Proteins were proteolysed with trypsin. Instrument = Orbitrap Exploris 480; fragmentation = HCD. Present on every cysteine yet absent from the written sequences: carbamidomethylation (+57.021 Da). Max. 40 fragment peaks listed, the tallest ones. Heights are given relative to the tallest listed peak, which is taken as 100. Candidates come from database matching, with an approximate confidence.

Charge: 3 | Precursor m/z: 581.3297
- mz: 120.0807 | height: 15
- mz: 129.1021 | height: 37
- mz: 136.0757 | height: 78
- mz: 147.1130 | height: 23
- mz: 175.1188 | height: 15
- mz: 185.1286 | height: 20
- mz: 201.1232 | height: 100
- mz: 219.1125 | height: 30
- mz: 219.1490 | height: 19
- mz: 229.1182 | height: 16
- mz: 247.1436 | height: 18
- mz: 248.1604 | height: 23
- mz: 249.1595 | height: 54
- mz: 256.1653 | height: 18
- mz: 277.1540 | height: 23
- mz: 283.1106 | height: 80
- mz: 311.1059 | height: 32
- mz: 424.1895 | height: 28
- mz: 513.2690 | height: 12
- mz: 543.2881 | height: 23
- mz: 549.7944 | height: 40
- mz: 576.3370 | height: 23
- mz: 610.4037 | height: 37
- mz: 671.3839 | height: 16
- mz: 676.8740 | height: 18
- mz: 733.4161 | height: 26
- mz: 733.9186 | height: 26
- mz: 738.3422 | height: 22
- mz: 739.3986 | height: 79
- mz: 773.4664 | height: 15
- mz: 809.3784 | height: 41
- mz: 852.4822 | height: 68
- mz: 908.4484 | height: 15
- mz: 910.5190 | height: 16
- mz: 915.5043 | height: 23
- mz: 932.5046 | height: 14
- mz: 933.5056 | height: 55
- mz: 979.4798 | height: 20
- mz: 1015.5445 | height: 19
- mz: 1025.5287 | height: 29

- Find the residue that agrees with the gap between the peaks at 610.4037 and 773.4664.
  The separation is 163.0627, consistent with tyrosine (Y) at residue mass 163.0633.

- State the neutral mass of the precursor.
  1740.967 Da; that is (m/z − 1.00728) times 3.

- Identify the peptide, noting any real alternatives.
  LYLNSLQHYPKPLR
Confidence: confident, 99%

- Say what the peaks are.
  136.08 -> Y immonium, 249.16 -> a2, 610.40 -> y5, 733.92 -> y12++ iso1, 733.42 -> y12++, 576.34 -> y9++, 277.15 -> b2, 676.87 -> y11++, 910.52 -> y7, 175.12 -> y1, 773.47 -> y6

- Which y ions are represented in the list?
  y1, y5, y6, y7, y9, y11 and y12.

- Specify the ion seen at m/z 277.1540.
  The peak at m/z 277.1540 is assigned to b2, which represents the first 2 residues (LY), charge 1+.

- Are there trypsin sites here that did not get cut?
  There are none.